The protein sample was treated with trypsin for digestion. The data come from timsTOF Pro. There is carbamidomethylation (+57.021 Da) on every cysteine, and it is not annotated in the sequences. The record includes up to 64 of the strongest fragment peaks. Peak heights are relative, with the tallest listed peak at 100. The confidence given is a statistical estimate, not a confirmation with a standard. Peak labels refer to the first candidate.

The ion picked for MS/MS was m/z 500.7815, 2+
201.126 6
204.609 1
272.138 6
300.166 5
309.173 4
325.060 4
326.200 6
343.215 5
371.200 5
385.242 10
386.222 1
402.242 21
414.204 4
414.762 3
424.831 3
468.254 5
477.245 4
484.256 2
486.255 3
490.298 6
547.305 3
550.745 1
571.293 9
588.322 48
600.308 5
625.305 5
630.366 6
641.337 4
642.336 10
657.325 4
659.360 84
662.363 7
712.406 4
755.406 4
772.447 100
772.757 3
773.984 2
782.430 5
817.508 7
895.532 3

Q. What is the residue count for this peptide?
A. Number of residues: 8.

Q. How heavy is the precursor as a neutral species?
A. Taking the proton mass 1.00728 off the m/z and then multiplying by 2 gives 999.548 Da.

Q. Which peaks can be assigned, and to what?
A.
201.126,a_2
272.138,y_2-NH3
402.242,y_3
571.293,y_4-NH3
588.322,y_4
642.336,y_5-NH3
659.360,y_5
712.406,b_6
755.406,y_6-NH3
772.447,y_6

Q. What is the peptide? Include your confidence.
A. {"DILAWLNR": "99%"}